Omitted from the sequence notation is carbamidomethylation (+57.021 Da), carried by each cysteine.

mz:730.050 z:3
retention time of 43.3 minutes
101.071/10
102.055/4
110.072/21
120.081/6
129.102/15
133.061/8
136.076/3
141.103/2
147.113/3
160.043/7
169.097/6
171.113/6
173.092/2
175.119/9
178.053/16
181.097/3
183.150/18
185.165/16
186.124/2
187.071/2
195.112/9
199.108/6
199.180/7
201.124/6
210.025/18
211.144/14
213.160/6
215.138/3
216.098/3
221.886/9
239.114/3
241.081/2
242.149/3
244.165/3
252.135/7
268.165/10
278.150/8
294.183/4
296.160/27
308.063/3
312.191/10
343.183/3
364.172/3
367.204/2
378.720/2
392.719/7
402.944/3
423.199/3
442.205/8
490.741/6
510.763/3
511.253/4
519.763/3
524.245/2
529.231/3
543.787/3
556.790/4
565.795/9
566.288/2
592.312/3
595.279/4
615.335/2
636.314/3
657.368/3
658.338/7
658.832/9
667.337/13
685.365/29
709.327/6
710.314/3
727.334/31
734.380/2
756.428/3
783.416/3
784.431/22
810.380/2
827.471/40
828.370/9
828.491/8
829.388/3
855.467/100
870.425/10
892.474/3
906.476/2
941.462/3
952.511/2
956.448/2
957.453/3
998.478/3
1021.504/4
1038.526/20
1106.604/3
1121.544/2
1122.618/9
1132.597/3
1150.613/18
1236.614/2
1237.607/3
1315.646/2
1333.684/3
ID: LRGTQEVAPPTPLTPTSHTAN (prob. 0.99)
Molecular formula: C94H154N28O32
Monoisotopic mass: 2187.1284 Da
Explained intensity: 71%
Cleavages seen: 11 of 20
Protein: Casein kinase I isoform delta (CSNK1D, P48730)
Species: Homo sapiens
Precursor neutral mass: 2187.128 Da
Fragment assignments: 133.061 (y1), 442.205 (y4), 529.231 (y5), 727.334 (y7), 364.172 (y7++), 828.370 (y8), 941.462 (y9), 1038.526 (y10), 519.763 (y10++), 1236.614 (y12), 1333.684 (y13), 667.337 (y13++), 685.365 (b6), 343.183 (b6++), 784.431 (b7), 392.719 (b7++), 855.467 (b8), 952.511 (b9), 1150.613 (b11), 187.071 (y2-NH3), 709.327 (y7-H2O), 710.314 (y7-NH3), 810.380 (y8-H2O), 1021.504 (y10-NH3), 510.763 (y10-H2O++), 511.253 (y10-NH3++), 1121.544 (y11-H2O), 1315.646 (y13-H2O), 658.338 (y13-H2O++), 658.832 (y13-NH3++), 1132.597 (b11-H2O), 615.335 (b12-H2O++), 657.368 (a6), 827.471 (a8), 1122.618 (a11), 141.103 (internal-AP-CO), 169.097 (internal-AP), 171.113 (internal-VA), 173.092 (internal-TA), 181.097 (internal-PT-H2O), 183.150 (internal-PL-CO), 195.112 (internal-PP), 199.108 (internal-PT), 211.144 (internal-PL), 215.138 (internal-LT), 239.114 (internal-HT), 268.165 (internal-VAP), 278.150 (internal-PPT-H2O), 294.183 (internal-TPL-H2O), 296.160 (internal-PPT), 312.191 (internal-TPL), 423.199 (internal-PTSH), 524.245 (internal-PTSHT), 595.279 (internal-PTSHTA), 101.071 (imm. Q), 102.055 (imm. E), 110.072 (imm. H), 1237.607 (y12 isotope)

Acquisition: Derived from Homo sapiens. Sample conditions: material: colon tissue; method: LC-MS/MS, Q Exactive HF. Fragmentation used: HCD.